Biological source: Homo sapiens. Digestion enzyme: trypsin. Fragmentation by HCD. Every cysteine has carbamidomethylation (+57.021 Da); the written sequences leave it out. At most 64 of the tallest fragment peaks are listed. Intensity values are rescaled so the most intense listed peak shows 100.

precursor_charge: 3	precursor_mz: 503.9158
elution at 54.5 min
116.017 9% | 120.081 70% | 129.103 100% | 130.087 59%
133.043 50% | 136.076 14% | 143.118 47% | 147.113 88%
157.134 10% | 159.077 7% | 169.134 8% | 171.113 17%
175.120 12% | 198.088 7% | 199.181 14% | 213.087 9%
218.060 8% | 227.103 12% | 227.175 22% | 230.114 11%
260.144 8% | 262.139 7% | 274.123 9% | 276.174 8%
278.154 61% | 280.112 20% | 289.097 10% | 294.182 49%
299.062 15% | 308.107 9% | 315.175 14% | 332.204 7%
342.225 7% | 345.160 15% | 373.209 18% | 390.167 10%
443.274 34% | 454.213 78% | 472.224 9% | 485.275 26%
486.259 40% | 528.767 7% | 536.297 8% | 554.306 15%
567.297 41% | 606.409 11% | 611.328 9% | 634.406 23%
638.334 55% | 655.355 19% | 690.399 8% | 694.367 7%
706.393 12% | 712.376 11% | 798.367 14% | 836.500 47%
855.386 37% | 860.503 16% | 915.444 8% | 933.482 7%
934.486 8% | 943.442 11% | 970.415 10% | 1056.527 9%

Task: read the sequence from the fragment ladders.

In neutral form, the 3+ precursor at m/z 503.9158 has a mass of 1508.726 Da.

y series | from C-terminus | start H2O + H+ (19.018):
y1 147.113: +128.095 = K
y2 294.182: +147.069 = F
y3 454.213: +160.031 = C(+57.02)
y4 567.297: +113.084 = L/I
y5 638.334: +71.037 = A
y6 798.367: +160.033 = C(+57.02)
y7 855.386: +57.019 = G
y8 970.415: +115.029 = D
What is left from the last y ion to MH+: 539.32 = unidentified residues

Beginning at a proton (1.007), read the b ions from the N-terminus:
b2 159.077: +158.070 = possibly A + S, or G + T
b3 315.175: +156.098 = R
b4 443.274: +128.099 = K
b6 655.355: +212.081 = possibly D + P
b7 712.376: +57.021 = G
b9 943.442: +231.066 = possibly A + C(+57.02)
b10 1056.527: +113.085 = L/I
How far from the last b ion to MH+ minus water? 435.20 = unidentified residues

Between the cleavages of b 443.274 and y 970.415, by the precursor mass: 97.05 = P

From these steps alone: <gap 158.070>RKPDGCALCFK. Any L could be I.

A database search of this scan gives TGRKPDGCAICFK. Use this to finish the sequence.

TG accounts for the 158.070 gap (calc. 158.069).
Its calculated mass is 1508.723 Da, and the precursor gives 1508.726.

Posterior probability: 99%
Interpreted peaks:
| m/z | ion |
|---|---|
| 120.081 | Imm-F |
| 129.103 | y1-H2O |
| 130.087 | y1-NH3 |
| 133.043 | Imm-C(cam) |
| 147.113 | y1 |
| 159.077 | b2 |
| 213.087 | PD internal |
| 218.060 | GC internal |
| 274.123 | IC internal |
| 280.112 | CF-CO internal |
| 289.097 | GCA internal |
| 294.182 | y2 |
| 308.107 | CF internal |
| 315.175 | b3 |
| 342.225 | GRK internal |
| 345.160 | CAI internal |
| 443.274 | b4 |
| 454.213 | y3 |
| 472.224 | b9++ |
| 528.767 | b10++ |
| 567.297 | y4 |
| 638.334 | y5 |
| 655.355 | b6 |
| 694.367 | b7-H2O |
| 712.376 | b7 |
| 798.367 | y6 |
| 855.386 | y7 |
| 915.444 | a9 |
| 943.442 | b9 |
| 970.415 | y8 |
| 1056.527 | b10 |